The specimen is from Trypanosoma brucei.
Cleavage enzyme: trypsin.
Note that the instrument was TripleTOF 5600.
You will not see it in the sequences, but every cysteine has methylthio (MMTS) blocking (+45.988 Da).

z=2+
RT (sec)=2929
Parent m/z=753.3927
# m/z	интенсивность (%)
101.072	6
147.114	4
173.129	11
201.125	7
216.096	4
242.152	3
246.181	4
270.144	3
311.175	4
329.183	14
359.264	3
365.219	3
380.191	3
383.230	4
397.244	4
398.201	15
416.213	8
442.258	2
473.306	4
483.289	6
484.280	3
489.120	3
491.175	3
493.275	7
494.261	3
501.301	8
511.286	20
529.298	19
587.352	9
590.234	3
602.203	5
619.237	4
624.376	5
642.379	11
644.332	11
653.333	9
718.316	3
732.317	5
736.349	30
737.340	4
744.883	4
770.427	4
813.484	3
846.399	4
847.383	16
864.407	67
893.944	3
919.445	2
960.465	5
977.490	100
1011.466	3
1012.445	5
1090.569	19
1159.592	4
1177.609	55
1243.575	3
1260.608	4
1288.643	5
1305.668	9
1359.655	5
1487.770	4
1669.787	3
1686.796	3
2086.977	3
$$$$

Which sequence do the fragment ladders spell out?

The precursor sits at m/z 753.3927 with charge 2+, so the neutral mass is 1504.771 Da.

From a start of water plus a proton (19.018), the y ions read from the C-terminal end:
y1 147.114: +128.096 = K
y2 246.181: +99.067 = V
y3 359.264: +113.083 = L/I
y4 473.306: +114.042 = N
y5 587.352: +114.046 = N
y6 736.349: +148.997 = C(+45.99)
y7 864.407: +128.058 = Q
y8 977.490: +113.083 = L/I
y9 1090.569: +113.079 = L/I
y10 1177.609: +87.040 = S
y11 1305.668: +128.059 = Q
Between the last y ion and the whole peptide (MH+): 200.11 = a gap that may be L/I + S, or T + V (this step gives no order)

b ions: N-terminus first, starting mass one proton (1.007):
b2 201.125: +200.118 = a gap that may be L/I + S, or T + V (this step gives no order)
b3 329.183: +128.058 = Q
b4 416.213: +87.030 = S
b5 529.298: +113.085 = L/I
b6 642.379: +113.081 = L/I
b7 770.427: +128.048 = Q
b ion 1260.608: +490.181 = a gap that this step does not resolve
What is left from the last b ion to MH+ less water: 227.16 = a gap that may be K + V (this step gives no order)

These steps get as far as {200.118}QSLLQCNNLVK, leaving the gaps open. L stands for leucine or isoleucine, which have the same mass.

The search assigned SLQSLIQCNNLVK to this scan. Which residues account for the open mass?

Gap 200.118 -> SL (200.116)
Peptide mass: 1504.774 Da (calculated).

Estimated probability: 99%
Identified fragments: 147.114 [y1], 246.181 [y2], 359.264 [y3], 473.306 [y4], 587.352 [y5], 736.349 [y6], 864.407 [y7], 977.490 [y8], 1090.569 [y9], 1177.609 [y10], 1305.668 [y11], 653.333 [y11++], 201.125 [b2], 329.183 [b3], 416.213 [b4], 529.298 [b5], 642.379 [b6], 770.427 [b7], 919.445 [b8], 1260.608 [b11], 1359.655 [b12], 847.383 [y7-NH3], 960.465 [y8-NH3], 1159.592 [y10-H2O], 1288.643 [y11-NH3], 644.332 [y11-H2O++], 311.175 [b3-H2O], 398.201 [b4-H2O], 511.286 [b5-H2O], 624.376 [b6-H2O], 1243.575 [b11-NH3], 173.129 [a2], 501.301 [a5], 744.883 [parent-NH3++], 216.096 [internal QS], 242.152 [internal LQ], 491.175 [internal CNNL], 101.072 [immonium Q]